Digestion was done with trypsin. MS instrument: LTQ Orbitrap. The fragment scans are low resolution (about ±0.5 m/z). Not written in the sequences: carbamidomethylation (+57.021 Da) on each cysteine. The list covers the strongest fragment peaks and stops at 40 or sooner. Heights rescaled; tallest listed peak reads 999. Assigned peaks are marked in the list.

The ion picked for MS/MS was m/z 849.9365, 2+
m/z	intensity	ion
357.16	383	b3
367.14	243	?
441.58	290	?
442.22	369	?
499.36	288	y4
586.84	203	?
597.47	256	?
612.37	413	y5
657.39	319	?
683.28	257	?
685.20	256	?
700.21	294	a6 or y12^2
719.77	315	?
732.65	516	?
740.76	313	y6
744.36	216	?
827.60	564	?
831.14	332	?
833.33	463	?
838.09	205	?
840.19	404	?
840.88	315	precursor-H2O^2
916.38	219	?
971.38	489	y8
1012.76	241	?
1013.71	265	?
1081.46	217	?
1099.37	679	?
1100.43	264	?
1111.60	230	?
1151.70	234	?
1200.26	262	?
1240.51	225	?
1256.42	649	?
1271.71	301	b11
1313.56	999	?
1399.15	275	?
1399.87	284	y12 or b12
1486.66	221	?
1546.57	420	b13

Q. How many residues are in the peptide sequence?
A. 14 residues long.

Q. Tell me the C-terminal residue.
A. Lysine (K)

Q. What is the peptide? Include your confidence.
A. WLGLEEACQLAQFK[+6.0201]
Confidence: confident, 99%